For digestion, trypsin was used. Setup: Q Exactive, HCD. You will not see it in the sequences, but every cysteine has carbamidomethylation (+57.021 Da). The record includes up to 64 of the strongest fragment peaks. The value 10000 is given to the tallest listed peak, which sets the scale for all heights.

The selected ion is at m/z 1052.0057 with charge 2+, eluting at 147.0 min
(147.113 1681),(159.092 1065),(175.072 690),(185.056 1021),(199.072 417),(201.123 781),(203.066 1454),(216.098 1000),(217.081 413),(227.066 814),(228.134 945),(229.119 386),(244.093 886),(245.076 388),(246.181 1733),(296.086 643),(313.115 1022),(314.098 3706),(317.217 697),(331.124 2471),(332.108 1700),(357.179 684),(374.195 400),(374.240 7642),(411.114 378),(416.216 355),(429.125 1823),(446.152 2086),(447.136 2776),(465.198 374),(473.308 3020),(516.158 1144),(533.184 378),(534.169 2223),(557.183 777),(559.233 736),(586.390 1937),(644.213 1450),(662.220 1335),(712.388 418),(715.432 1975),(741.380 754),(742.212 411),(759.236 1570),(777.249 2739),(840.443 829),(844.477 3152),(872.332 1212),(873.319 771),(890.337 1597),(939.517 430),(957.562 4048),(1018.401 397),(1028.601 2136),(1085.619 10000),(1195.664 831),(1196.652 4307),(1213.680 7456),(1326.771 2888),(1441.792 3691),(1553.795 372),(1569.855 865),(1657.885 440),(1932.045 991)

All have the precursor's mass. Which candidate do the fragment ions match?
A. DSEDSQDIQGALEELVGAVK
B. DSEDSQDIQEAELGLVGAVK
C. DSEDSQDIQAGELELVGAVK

Pick A, DSEDSQDIQGALEELVGAVK. b and y ions with a match: 23 for A, 19 for B and 21 for C.

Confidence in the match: 0.99
Annotated peaks: 147.113: y(1), 175.072: a(2), 185.056: b(2)-H2O, 199.072: internal-SE-H2O, 201.123: internal-DI-CO, 203.066: b(2), 216.098: internal-SQ, 217.081: internal-SE, 227.066: internal-ED-H2O, 228.134: internal-VGA, 229.119: internal-DI, 244.093: internal-QD, 245.076: internal-ED, 246.181: y(2), 313.115: internal-DSQ-H2O, 314.098: b(3)-H2O, 317.217: y(3), 331.124: internal-DSQ, 332.108: b(3), 357.179: internal-QDI, 374.240: y(4), 429.125: b(4)-H2O, 446.152: internal-DSQD, 447.136: b(4), 473.308: y(5), 516.158: b(5)-H2O, 534.169: b(5), 586.390: y(6), 644.213: b(6)-H2O, 662.220: b(6), 712.388: y(14)-H2O²⁺, 715.432: y(7), 759.236: b(7)-H2O, 777.249: b(7), 844.477: y(8), 872.332: b(8)-H2O, 873.319: b(8)-NH3, 890.337: b(8), 957.562: y(9), 1018.401: b(9), 1028.601: y(10), 1085.619: y(11), 1195.664: y(12)-H2O, 1196.652: y(12)-NH3, 1213.680: y(12), 1326.771: y(13), 1441.792: y(14), 1569.855: y(15)